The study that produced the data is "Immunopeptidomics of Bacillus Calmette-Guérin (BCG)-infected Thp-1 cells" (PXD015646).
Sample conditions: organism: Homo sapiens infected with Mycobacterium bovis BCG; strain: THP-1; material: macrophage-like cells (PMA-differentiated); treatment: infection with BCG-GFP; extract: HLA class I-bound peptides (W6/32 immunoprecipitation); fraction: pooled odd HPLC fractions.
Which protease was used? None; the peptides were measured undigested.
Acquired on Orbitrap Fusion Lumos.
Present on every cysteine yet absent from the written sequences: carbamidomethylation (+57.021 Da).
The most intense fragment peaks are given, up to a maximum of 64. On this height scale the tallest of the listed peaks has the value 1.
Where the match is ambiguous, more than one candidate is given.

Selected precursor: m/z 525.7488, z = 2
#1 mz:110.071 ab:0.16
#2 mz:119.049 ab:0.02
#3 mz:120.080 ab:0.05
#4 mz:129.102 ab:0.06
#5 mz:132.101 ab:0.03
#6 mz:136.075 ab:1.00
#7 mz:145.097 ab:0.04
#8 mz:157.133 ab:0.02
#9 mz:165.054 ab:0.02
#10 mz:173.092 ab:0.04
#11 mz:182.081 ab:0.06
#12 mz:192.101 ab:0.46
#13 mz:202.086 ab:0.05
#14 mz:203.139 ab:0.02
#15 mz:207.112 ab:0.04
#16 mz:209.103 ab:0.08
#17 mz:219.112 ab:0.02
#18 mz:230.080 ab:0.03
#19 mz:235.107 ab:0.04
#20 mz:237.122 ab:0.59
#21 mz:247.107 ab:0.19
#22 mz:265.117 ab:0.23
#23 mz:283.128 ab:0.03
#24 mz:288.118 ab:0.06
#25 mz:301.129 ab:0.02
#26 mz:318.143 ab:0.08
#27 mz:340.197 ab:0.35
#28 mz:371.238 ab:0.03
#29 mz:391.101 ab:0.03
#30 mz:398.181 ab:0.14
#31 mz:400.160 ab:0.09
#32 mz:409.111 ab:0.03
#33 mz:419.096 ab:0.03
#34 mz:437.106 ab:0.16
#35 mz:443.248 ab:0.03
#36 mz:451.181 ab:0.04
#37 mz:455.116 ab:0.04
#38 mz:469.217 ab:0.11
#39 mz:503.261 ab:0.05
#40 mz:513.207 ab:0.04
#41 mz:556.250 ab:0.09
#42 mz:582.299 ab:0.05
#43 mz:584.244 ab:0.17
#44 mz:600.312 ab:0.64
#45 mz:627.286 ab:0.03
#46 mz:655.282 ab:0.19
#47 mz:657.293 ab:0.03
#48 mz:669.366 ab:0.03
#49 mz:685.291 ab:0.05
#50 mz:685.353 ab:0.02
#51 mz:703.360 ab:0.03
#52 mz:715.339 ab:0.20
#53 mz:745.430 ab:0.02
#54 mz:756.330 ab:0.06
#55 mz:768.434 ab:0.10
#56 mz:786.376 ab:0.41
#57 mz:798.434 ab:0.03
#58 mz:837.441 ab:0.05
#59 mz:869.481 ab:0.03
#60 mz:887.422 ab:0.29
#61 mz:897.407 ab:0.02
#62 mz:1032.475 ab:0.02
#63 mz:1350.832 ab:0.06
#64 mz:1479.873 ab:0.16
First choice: YTADPYHAL
Probability: 99%
Modifications: none
Elemental formula: C49H67N11O15
Theoretical neutral mass: 1049.4818 Da
Explained intensity: 65%
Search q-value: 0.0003
Protein: RNA binding protein fox-1 homolog 2 (RBFOX2, O43251)
Residues: 357-365
Measured neutral mass: 1049.483 Da
Peak assignments:
110.071 → imm(H)
132.101 → y1
136.075 → imm(Y)
145.097 → internal TA-CO
173.092 → internal TA
203.139 → y2
209.103 → internal HA
237.122 → a2
247.107 → b2-H2O
265.117 → b2
288.118 → internal TAD
301.129 → internal YH
318.143 → b3-H2O
340.197 → y3
398.181 → internal PYH
451.181 → b4
469.217 → internal PYHA
503.261 → y4
513.207 → internal DPYH
600.312 → y5
715.339 → y6
786.376 → y7
887.422 → y8